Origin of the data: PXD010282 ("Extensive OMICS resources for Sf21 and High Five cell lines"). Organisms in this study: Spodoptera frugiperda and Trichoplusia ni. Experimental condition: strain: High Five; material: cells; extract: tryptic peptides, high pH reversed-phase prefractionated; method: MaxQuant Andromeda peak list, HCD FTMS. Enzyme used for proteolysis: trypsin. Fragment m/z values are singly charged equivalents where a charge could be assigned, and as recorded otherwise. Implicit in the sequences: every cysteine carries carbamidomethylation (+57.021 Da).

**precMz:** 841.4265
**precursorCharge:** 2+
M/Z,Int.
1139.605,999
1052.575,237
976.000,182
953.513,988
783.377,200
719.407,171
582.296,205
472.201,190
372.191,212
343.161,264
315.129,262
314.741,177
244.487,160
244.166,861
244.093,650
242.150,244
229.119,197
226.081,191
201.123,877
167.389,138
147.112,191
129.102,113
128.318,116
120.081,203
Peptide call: DINEASVYASFQLPK [very high, 99%]
Mods: none
Formula: C76H116N18O25
Calculated mass: 1680.8359 Da
Precursor error: +1.5 ppm
What each peak is: {"1139.605": "y(10)", "953.513": "y(8)", "201.123": "a(2)", "244.166": "y(2)", "244.093": "int(NE)", "343.161": "b(3)", "315.129": "int(NEA)", "242.150": "int(QL)", "1052.575": "y(9)", "120.081": "F immonium", "229.119": "b(2)", "147.112": "y(1)", "226.081": "int(NE-H2O)", "472.201": "b(4)", "719.407": "y(6)", "129.102": "y(1)-H2O"}